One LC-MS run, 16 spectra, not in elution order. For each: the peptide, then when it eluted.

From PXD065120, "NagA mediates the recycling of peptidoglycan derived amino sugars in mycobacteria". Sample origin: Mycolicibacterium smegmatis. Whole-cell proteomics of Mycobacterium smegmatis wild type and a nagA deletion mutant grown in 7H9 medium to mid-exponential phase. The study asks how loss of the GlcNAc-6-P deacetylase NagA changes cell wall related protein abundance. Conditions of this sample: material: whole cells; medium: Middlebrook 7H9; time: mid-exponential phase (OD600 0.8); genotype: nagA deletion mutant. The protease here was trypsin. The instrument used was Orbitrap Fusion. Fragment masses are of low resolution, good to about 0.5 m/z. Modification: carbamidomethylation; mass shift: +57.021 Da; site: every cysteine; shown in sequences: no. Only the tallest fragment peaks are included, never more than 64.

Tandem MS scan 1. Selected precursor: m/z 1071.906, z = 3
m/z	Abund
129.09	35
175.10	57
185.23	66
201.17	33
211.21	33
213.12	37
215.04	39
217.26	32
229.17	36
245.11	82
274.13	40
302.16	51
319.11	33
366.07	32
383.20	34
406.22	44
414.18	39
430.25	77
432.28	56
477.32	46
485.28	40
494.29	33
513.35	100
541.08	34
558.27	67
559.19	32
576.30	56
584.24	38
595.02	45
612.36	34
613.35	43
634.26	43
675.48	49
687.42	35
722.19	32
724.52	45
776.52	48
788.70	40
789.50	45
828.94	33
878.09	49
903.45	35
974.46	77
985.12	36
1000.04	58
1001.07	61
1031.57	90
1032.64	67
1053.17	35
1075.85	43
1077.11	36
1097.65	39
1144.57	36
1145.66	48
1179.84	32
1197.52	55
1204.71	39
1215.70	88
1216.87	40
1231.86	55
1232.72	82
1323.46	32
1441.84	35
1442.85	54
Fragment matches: 129.09 (y1-H2O), 319.11 (y3), 406.22 (y4), 477.32 (y5), 513.35 (b5), 576.30 (y6), 612.36 (b6), 675.48 (y7), 878.09 (y18++), 903.45 (y9), 974.46 (y10), 1000.04 (y20++), 1031.57 (y11), 1032.64 (y11 isotope), 1144.57 (y12), 1215.70 (b12), 1216.87 (b12 isotope), 1231.86 (y13), 1441.84 (y15)
Sequences that fit:
1. KATLVVDNTTATPM[+15.9949]GQQPLSLGADLVVASATK	very high, 99%
RT: 87.3 min

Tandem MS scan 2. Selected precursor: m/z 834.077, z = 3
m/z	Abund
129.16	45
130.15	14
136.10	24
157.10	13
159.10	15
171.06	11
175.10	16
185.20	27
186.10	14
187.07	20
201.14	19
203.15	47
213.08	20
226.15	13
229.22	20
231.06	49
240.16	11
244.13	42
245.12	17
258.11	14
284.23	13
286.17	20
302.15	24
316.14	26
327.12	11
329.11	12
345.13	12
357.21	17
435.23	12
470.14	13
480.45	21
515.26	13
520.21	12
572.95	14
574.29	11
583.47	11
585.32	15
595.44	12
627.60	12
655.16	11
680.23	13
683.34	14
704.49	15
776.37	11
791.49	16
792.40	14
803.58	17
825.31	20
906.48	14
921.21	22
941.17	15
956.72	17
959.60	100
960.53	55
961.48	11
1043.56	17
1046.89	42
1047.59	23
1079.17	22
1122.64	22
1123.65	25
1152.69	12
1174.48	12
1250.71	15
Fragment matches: 136.10 (immonium Y), 157.10 (y1-H2O), 175.10 (y1), 203.15 (a2), 213.08 (b2-H2O), 231.06 (b2), 327.12 (b3-H2O), 345.13 (b3), 435.23 (y3), 480.45 (y8++), 683.34 (y11++), 791.49 (y6), 921.21 (y15++), 956.72 (y16++), 959.60 (y8), 960.53 (y8 isotope), 1122.64 (y9), 1250.71 (y10 or b11)
Sequences that fit:
1. TENPM[+15.9949]AAQYLDKYPANIEFIR	very high, 99%
RT: 77.0 min

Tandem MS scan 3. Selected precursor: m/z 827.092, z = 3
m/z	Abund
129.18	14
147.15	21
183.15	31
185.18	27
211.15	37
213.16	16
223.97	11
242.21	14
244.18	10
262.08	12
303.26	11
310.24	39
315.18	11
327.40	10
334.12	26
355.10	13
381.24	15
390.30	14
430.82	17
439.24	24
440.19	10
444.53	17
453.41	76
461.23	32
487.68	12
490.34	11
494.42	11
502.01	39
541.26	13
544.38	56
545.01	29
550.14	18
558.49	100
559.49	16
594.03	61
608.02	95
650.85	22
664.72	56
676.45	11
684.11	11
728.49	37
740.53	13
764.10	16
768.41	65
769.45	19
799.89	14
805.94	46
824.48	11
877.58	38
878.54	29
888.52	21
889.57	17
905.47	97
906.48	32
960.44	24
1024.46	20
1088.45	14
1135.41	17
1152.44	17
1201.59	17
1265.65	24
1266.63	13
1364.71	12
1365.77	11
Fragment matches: 129.18 (a1 or y1-H2O), 147.15 (y1), 242.21 (a2), 244.18 (y2-H2O), 262.08 (y2), 315.18 (y3-H2O), 390.30 (y4), 453.41 (b8++), 461.23 (y5), 502.01 (b9++), 558.49 (b10++), 608.02 (b11++), 664.72 (b12++), 728.49 (b13++), 764.10 (b14++), 768.41 (b7), 769.45 (b7 isotope), 824.48 (y8), 888.52 (b8-NH3), 905.47 (b8), 906.48 (b8 isotope), 1024.46 (y10), 1152.44 (y11), 1265.65 (y12), 1266.63 (y12 isotope), 1364.71 (y13), 1365.77 (y13 isotope)
Sequences that fit:
1. RILAEANHPLVIQAETM[+15.9949]DAGADK	very high, 99%
RT: 42.1 min

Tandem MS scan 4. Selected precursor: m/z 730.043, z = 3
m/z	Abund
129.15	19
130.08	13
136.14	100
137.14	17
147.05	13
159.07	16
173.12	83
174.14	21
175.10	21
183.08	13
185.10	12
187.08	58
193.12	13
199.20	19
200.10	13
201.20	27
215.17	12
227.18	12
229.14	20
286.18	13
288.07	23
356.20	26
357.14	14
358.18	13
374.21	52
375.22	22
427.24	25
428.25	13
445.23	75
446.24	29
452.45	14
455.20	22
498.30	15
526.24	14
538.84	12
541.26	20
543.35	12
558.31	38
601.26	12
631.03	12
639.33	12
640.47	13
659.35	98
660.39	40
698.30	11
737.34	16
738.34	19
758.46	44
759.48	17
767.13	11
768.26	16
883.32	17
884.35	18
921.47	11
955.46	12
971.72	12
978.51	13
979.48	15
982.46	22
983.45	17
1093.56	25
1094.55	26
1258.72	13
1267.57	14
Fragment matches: 136.14 (immonium Y), 159.07 (y3++), 175.10 (y1), 229.14 (y2-NH3), 356.20 (y4-H2O), 374.21 (y4), 427.24 (b4 or y5-H2O), 445.23 (y5), 446.24 (y5 isotope), 526.24 (b5), 541.26 (y6-NH3), 558.31 (y6), 639.33 (b6), 659.35 (y7), 660.39 (y7 isotope), 758.46 (y8), 759.48 (y8 isotope), 768.26 (b7), 883.32 (b8), 921.47 (y9), 978.51 (y10), 982.46 (b9), 983.45 (b9 isotope), 1093.56 (y11), 1267.57 (b12)
Sequences that fit:
1. APEEVLEDVIDGYVTIAGAAR	very high, 99%
RT: 108.8 min

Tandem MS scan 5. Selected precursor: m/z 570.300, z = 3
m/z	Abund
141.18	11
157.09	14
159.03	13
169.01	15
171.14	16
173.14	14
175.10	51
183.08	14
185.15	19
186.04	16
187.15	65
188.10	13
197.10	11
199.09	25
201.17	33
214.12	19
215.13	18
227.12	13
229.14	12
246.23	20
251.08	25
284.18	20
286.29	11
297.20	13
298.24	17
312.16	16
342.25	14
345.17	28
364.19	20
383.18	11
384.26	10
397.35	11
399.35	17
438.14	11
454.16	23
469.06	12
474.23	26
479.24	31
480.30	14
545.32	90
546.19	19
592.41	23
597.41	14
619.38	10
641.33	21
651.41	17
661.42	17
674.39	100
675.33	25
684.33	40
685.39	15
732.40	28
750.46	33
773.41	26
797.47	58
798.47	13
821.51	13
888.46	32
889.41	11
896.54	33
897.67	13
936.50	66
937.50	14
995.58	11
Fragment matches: 157.09 (y1-H2O), 173.14 (y3++), 175.10 (y1), 229.14 (y2-NH3), 246.23 (y2), 251.08 (b2), 345.17 (y3), 364.19 (b3), 469.06 (b9++), 474.23 (y4), 479.24 (b4), 545.32 (y5), 546.19 (y5 isotope), 592.41 (b5), 651.41 (a6), 674.39 (y6), 675.33 (y6 isotope), 732.40 (b14++ or b7-H2O), 750.46 (b7), 773.41 (y7), 821.51 (b8), 888.46 (y8), 889.41 (y8 isotope), 936.50 (b9), 937.50 (b9 isotope)
Sequences that fit:
1. LHLDLSAADVEAEVAR	very high, 99%
RT: 75.5 min

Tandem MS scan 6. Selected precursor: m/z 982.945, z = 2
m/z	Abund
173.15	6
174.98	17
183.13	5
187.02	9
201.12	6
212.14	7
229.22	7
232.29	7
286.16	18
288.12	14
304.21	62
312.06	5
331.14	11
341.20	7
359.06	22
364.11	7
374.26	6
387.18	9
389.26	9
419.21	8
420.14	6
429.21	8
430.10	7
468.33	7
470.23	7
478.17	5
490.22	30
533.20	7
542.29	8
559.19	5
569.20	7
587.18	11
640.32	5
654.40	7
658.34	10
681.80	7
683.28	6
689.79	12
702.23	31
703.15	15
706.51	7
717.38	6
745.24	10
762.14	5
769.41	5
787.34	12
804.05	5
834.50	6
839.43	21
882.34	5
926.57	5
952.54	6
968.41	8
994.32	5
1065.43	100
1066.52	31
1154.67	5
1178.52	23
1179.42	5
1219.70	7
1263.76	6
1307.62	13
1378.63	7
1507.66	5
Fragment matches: 173.15 (b2), 174.98 (y1), 212.14 (b3-H2O), 286.16 (y2-H2O), 304.21 (y2), 331.14 (a4), 341.20 (b4-H2O), 359.06 (b4), 419.21 (y3), 490.22 (y4), 533.20 (y9++), 559.19 (a6), 569.20 (b6-H2O), 587.18 (b6), 640.32 (b7-H2O), 654.40 (y11++), 658.34 (b7), 689.79 (y12++), 702.23 (y6), 703.15 (y6 isotope), 745.24 (y13-H2O++), 769.41 (b8-H2O), 787.34 (b8), 804.05 (y14++), 839.43 (y7), 882.34 (b9-H2O), 968.41 (y8), 1065.43 (y9), 1066.52 (y9 isotope), 1178.52 (y10), 1179.42 (y10 isotope), 1307.62 (y11), 1378.63 (y12), 1507.66 (y13)
Sequences that fit:
1. ATGEVEAELPEHPDADER	very high, 99%
RT: 36.8 min

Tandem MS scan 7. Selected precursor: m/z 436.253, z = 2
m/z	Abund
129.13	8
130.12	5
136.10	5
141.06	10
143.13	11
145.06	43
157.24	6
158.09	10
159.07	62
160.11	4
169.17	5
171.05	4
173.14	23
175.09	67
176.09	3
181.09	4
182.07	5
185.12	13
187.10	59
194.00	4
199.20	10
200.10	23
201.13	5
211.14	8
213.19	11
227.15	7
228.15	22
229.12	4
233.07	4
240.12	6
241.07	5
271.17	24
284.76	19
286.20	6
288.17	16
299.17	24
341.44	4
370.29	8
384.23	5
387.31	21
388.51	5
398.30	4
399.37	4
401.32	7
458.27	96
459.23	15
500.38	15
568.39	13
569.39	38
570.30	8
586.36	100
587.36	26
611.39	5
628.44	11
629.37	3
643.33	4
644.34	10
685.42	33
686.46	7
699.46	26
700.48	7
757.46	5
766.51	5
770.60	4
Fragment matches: 158.09 (y1-NH3), 159.07 (a2), 169.17 (b2-H2O), 175.09 (y1), 187.10 (b2), 271.17 (y2-NH3), 286.20 (b3), 288.17 (y2), 387.31 (y3), 458.27 (y4), 459.23 (y4 isotope), 568.39 (y5-H2O), 586.36 (y5), 587.36 (y5 isotope), 685.42 (y6), 686.46 (y6 isotope)
Sequences that fit:
1. DAVQAVIR	very high, 99%
RT: 35.6 min

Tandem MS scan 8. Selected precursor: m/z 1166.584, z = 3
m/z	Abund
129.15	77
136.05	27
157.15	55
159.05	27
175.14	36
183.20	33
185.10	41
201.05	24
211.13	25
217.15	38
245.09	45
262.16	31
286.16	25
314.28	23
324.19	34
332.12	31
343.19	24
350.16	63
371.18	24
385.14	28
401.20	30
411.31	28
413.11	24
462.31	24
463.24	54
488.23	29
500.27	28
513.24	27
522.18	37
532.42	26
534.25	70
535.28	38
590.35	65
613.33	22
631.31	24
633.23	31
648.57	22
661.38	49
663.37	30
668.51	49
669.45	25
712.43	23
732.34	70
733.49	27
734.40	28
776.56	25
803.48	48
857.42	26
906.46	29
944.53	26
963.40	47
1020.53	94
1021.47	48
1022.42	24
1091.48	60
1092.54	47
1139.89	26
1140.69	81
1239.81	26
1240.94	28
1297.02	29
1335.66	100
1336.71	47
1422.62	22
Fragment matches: 129.15 (a2), 157.15 (b2), 175.14 (y1), 262.16 (y2), 286.16 (b3), 401.20 (b4), 462.31 (y4), 488.23 (b5), 590.35 (y6), 661.38 (y7), 668.51 (y14++), 732.34 (y8), 733.49 (y8 isotope), 803.48 (y9), 906.46 (b9), 963.40 (y10), 1020.53 (y11), 1021.47 (y11 isotope), 1091.48 (y12 or y22++), 1239.81 (b24++), 1297.02 (y26++), 1335.66 (y14), 1336.71 (y14 isotope), 1422.62 (y15)
Sequences that fit:
1. GVEDSGFDVLTVPDHIAPILSPFAGCAAAGAVTSR	very high, 99%
RT: 106.0 min

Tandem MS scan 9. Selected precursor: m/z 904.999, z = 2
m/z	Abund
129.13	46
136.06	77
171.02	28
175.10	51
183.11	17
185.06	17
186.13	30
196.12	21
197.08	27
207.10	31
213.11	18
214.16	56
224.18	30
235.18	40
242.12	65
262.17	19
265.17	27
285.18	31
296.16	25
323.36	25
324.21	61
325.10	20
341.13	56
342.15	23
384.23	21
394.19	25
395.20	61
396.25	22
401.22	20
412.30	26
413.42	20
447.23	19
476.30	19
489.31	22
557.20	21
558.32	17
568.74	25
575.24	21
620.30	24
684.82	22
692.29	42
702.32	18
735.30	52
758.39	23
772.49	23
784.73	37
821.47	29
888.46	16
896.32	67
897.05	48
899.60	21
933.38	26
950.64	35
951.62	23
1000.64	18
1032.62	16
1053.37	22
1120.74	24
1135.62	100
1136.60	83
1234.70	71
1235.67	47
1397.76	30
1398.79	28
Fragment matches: 136.06 (immonium Y), 175.10 (y1), 214.16 (a2), 224.18 (b2-H2O), 242.12 (b2), 323.36 (b3-H2O), 324.21 (b3-NH3), 341.13 (b3), 384.23 (a4), 394.19 (b4-H2O), 395.20 (b4-NH3), 396.25 (b4-NH3 isotope), 412.30 (b4), 575.24 (b5), 692.29 (y6), 735.30 (y13++), 784.73 (y14++), 821.47 (y7), 896.32 (precursor-H2O++), 950.64 (y8), 951.62 (y8 isotope), 1135.62 (y10), 1136.60 (y10 isotope), 1234.70 (y11), 1235.67 (y11 isotope), 1397.76 (y12), 1398.79 (y12 isotope)
Sequences that fit:
1. QLVAYVGKEEFLSGLR	very high, 99%
RT: 72.2 min

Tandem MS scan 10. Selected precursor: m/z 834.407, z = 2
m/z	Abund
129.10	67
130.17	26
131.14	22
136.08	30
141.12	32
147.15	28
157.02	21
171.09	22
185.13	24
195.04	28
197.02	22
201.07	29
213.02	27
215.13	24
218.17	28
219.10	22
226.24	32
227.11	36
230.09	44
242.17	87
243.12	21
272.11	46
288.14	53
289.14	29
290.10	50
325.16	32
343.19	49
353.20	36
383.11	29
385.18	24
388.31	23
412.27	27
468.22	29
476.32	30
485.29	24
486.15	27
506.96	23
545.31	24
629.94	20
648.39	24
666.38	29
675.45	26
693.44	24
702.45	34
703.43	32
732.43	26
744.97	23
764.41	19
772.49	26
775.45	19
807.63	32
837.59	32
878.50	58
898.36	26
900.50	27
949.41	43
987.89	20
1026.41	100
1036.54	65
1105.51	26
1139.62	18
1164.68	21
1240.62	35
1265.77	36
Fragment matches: 272.11 (b2-H2O), 290.10 (b2), 385.18 (b3-H2O), 476.32 (y4), 486.15 (b4-H2O), 807.63 (y7), 878.50 (y8), 949.41 (y9), 1036.54 (y10), 1164.68 (y11), 1265.77 (y12)
Sequences that fit:
1. ECLTQSAAFLAATER	very high, 99%
RT: 69.7 min

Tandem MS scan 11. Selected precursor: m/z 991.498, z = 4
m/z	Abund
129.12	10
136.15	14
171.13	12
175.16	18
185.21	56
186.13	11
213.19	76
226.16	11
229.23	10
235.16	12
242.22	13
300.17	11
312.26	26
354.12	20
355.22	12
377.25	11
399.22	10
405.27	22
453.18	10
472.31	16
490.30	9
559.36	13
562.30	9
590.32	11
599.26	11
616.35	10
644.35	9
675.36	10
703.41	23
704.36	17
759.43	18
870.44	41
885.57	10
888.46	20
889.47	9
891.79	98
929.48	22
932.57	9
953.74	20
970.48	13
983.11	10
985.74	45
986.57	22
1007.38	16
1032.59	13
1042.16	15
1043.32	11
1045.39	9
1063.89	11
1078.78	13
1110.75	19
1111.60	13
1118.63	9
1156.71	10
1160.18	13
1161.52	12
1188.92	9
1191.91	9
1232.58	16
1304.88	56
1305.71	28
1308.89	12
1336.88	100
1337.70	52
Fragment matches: 136.15 (immonium Y), 175.16 (y1), 185.21 (a2), 213.19 (b2), 312.26 (b3), 472.31 (y4), 559.36 (y5), 759.43 (y7), 870.44 (y8-H2O), 888.46 (y8), 889.47 (y8 isotope), 891.79 (y24+++), 985.74 (y18++), 1007.38 (y27+++), 1042.16 (y19++), 1110.75 (b20++ or y20++), 1160.18 (y21++), 1161.52 (y11), 1232.58 (y12), 1336.88 (y24++)
Sequences that fit:
1. IVVANNYGIAYIPQQVHLPEQVHM[+15.9949]ASADESISPAER	very high, 99%
RT: 79.5 min

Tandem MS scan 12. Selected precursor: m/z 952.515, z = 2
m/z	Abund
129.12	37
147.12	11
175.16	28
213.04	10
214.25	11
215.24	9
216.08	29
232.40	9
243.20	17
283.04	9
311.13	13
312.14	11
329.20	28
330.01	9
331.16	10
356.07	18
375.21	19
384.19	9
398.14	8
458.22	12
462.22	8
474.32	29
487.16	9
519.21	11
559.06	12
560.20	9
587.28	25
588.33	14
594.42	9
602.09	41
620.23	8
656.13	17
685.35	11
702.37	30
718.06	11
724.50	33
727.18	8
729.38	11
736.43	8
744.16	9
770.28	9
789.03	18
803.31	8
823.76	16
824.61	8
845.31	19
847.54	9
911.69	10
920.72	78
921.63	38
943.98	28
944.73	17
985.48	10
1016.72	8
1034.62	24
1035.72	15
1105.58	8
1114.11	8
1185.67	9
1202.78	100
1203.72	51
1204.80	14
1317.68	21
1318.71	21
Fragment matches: 175.16 (y1), 216.08 (b2), 311.13 (b3-H2O), 329.20 (b3), 375.21 (y3), 458.22 (b4), 474.32 (y4), 587.28 (b5), 602.09 (y11++), 685.35 (b6-NH3), 702.37 (b6), 724.50 (y6), 920.72 (y8), 921.63 (y8 isotope), 1016.72 (y9-H2O), 1034.62 (y9), 1035.72 (y9 isotope), 1105.58 (y10), 1185.67 (y11-NH3), 1202.78 (y11), 1203.72 (y11 isotope), 1317.68 (b12 or y12)
Sequences that fit:
1. SKIEEDPANPVHLVTVR	very high, 99%
RT: 42.3 min

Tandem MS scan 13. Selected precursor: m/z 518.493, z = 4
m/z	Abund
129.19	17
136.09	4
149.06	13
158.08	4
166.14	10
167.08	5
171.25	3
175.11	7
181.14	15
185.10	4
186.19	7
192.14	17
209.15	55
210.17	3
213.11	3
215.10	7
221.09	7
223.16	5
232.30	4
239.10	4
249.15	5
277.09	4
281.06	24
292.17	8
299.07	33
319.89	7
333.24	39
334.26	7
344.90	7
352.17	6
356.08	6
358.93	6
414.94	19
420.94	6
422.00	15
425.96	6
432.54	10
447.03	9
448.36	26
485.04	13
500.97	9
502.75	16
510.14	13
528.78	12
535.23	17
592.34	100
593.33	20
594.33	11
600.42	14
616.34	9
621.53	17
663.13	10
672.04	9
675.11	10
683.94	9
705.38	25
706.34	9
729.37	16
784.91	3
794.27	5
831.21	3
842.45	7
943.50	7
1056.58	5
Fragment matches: 175.11 (y1), 181.14 (a2), 209.15 (b2), 232.30 (y2), 333.24 (y3), 356.08 (b3), 414.94 (y12+++), 422.00 (y8++), 448.36 (y4 or y13+++), 528.78 (y10++), 535.23 (y5), 592.34 (y6), 593.33 (y6 isotope), 621.53 (y12++), 663.13 (y13-H2O++), 672.04 (y13++), 683.94 (b12++), 705.38 (y7), 706.34 (y7 isotope), 729.37 (b6 or y14++), 784.91 (y15-H2O++), 842.45 (y8), 943.50 (y9), 1056.58 (y10)
Sequences that fit:
1. AHM[+15.9949]EEDTGKLTHLGSDTGR	very high, 99%
RT: 23.2 min

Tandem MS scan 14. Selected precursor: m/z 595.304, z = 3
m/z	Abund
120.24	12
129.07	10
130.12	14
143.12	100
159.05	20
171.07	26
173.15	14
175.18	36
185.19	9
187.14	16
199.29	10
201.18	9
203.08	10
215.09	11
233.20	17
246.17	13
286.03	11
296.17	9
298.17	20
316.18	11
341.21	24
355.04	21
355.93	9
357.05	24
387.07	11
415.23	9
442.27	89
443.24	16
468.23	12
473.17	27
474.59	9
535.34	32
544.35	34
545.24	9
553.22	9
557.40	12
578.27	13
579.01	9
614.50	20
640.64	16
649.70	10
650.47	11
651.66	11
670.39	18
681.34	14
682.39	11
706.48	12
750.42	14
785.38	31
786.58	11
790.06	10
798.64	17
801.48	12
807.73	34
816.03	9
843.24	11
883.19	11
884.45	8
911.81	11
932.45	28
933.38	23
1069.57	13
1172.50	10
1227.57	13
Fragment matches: 143.12 (a2), 171.07 (b2), 175.18 (y1), 286.03 (b3), 442.27 (y4), 443.24 (y4 isotope), 468.23 (b5-H2O), 535.34 (y9++), 557.40 (y5), 614.50 (y11++ or b12++), 649.70 (y12++), 670.39 (y6), 706.48 (y13++), 785.38 (y7), 807.73 (y15++), 932.45 (y8), 1069.57 (y9), 1227.57 (y11 or b12)
Sequences that fit:
1. AVDSLAGTHFDIDGPLR	very high, 99%
RT: 70.7 min

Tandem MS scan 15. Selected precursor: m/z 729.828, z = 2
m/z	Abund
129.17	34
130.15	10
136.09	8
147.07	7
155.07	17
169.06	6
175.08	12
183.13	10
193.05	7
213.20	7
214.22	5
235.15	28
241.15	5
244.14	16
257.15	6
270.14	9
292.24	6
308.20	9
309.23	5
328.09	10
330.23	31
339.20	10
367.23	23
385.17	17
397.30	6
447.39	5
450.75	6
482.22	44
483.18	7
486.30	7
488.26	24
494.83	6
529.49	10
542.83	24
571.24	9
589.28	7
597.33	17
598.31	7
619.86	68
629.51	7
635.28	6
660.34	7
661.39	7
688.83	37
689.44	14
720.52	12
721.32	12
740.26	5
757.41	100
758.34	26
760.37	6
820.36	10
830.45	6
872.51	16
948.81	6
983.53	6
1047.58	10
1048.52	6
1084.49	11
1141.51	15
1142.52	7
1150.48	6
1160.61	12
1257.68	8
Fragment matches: 136.09 (immonium Y), 175.08 (y1), 193.05 (a2), 488.26 (y4), 542.83 (y10++), 571.24 (y5-H2O or y11++), 589.28 (y5), 619.86 (y12++), 660.34 (y6), 757.41 (y7), 758.34 (y7 isotope), 872.51 (y8), 1084.49 (y10), 1141.51 (y11), 1142.52 (y11 isotope)
Sequences that fit:
1. GYPGPDDPATPSER	very high, 99%
RT: 30.9 min

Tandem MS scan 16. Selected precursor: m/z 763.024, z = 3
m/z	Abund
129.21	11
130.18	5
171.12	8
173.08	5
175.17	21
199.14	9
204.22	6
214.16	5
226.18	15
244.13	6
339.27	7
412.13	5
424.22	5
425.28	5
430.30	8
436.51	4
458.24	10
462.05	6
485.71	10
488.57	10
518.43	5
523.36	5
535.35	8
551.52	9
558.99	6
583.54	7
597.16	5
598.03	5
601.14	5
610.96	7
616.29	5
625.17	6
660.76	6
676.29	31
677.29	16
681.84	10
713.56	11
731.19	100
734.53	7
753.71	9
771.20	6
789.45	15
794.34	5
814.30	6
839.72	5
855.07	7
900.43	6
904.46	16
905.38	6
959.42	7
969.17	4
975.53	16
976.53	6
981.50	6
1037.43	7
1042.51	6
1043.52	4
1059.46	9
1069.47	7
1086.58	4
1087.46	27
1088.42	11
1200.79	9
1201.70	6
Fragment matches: 171.12 (a2), 175.17 (y1), 199.14 (b2), 488.57 (y8++), 523.36 (b5-H2O), 676.29 (y5), 677.29 (y5 isotope), 771.20 (b7), 789.45 (y6), 855.07 (b16++), 904.46 (y7), 905.38 (y7 isotope), 959.42 (b9), 975.53 (y8), 976.53 (y8 isotope), 1059.46 (a10), 1069.47 (b10-H2O), 1086.58 (y9-NH3), 1087.46 (b10), 1088.42 (b10 isotope), 1200.79 (y10), 1201.70 (y10 isotope)
Sequences that fit:
1. TPADRDDTSQPQADIPEQFR	very high, 99%
RT: 47.4 min